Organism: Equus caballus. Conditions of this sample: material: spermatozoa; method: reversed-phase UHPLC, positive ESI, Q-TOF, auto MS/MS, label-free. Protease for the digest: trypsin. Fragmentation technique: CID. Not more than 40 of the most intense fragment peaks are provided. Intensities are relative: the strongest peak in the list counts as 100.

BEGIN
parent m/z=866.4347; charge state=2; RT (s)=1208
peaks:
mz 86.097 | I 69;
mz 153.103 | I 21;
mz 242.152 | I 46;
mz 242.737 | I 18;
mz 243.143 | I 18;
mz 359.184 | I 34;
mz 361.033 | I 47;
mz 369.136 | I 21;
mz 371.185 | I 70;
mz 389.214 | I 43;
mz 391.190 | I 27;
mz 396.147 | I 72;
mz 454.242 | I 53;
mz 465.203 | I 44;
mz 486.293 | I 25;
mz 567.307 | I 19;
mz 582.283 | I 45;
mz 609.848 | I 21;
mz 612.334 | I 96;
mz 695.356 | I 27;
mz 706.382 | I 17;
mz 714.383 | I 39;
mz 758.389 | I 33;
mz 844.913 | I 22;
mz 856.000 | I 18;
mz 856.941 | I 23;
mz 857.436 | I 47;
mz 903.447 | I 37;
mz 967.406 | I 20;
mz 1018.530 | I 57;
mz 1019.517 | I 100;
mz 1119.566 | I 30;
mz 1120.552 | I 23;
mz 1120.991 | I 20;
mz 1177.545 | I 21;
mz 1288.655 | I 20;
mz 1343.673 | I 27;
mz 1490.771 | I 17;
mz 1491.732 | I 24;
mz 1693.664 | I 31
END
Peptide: LQEQLTPSQMVSLEK via the M+1 peak [0.25]; alternatively LQEQLTPSQ[+0.9840]MVSLEK [0.20]; alternatively something else [0.55]
A deamidated peptide is hard to tell from a heavier isotope of the unmodified one.
Neutral mass: 1730.855 Da (M+1 peak)
Labelled peaks (top candidate):
- 86.097: imm L/I
- 242.152: b2
- 371.185: b3
- 612.334: b5
- 706.382: y6
- 856.941: p-18^2
- 857.436: p-17^2
- 903.447: y8-18
- 1018.530: y9
- 1119.566: y10
- 1343.673: y12-17